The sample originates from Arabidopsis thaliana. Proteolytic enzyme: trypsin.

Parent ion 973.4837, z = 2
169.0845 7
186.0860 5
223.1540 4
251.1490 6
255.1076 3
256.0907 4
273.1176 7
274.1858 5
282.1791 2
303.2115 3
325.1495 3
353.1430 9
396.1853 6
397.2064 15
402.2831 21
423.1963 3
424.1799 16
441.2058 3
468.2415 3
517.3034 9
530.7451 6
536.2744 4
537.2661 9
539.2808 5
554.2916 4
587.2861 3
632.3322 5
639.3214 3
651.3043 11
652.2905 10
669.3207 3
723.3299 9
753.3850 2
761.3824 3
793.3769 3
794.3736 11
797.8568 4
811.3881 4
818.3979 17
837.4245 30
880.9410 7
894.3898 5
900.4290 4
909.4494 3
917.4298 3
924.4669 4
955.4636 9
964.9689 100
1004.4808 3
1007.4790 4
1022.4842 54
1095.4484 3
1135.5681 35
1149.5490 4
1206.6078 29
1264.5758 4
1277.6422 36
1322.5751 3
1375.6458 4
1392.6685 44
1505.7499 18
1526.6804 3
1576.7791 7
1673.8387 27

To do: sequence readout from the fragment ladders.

The 2+ precursor at m/z 973.4837 corresponds to a neutral mass of 1944.953 Da.

y series (read from the C-terminus; start 19.018, water plus a proton):
y2 303.2115: +284.1937 = a gap that fits K + R (order open)
y3 402.2831: +99.0716 = V
y4 517.3034: +115.0203 = D
y5 632.3322: +115.0288 = D
y6 761.3824: +129.0502 = E
y7 818.3979: +57.0155 = G
y9 1022.4842: +204.0863 = a gap that fits F + G (order open)
y10 1135.5681: +113.0839 = L/I
y11 1206.6078: +71.0397 = A
y12 1277.6422: +71.0344 = A
y13 1392.6685: +115.0263 = D
y14 1505.7499: +113.0814 = L/I
y15 1576.7791: +71.0292 = A
y16 1673.8387: +97.0596 = P
MH+ exceeds the last y ion by 272.12, corresponding to a gap, not read here

For the b series, read from the N-terminus and start from a proton (1.007):
b2 186.0860: +185.0787 = a gap that fits A + N, or G + Q (order open)
b3 273.1176: +87.0316 = S
b5 441.2058: +168.0882 = a gap that fits A + P (order open)
b6 554.2916: +113.0858 = L/I
b7 669.3207: +115.0291 = D
b9 811.3881: +142.0674 = a mass that would fit A + A
b10 924.4669: +113.0788 = L/I

So far the sequence reads [185.0787]SPALDAAL[204.0863]GEDDV[284.1937], with masses in place of the unread parts. L = Leu or Ile.

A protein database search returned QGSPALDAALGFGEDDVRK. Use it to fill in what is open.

185.0787: QG, 185.080 by calculation
204.0863: GF, 204.090 by calculation
284.1937: RK, 284.196 by calculation
Peptide mass: 1944.954 Da (calculated).

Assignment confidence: 99%
Peak assignments:
186.0860 → b2
255.1076 → b3-H2O
256.0907 → b3-NH3
273.1176 → b3
282.1791 → PAL internal
303.2115 → y2
353.1430 → b4-NH3
397.2064 → PALD internal
402.2831 → y3
423.1963 → b5-H2O
424.1799 → b5-NH3
441.2058 → b5
468.2415 → PALDA internal
517.3034 → y4
536.2744 → b6-H2O
537.2661 → b6-NH3
539.2808 → PALDAA internal
554.2916 → b6
632.3322 → y5
639.3214 → y12^2
651.3043 → b7-H2O
652.2905 → b7-NH3
669.3207 → b7
723.3299 → b8-NH3
753.3850 → y14^2
761.3824 → y6
793.3769 → b9-H2O
794.3736 → b9-NH3
811.3881 → b9
818.3979 → y7
837.4245 → y16^2
880.9410 → y17^2
900.4290 → b18^2
909.4494 → y18^2
924.4669 → b10
964.9689 → precursor-NH3^2
1004.4808 → y9-H2O
1022.4842 → y9
1135.5681 → y10
1206.6078 → y11
1277.6422 → y12
1375.6458 → y13-NH3
1392.6685 → y13
1505.7499 → y14
1526.6804 → b16-H2O
1576.7791 → y15
1673.8387 → y16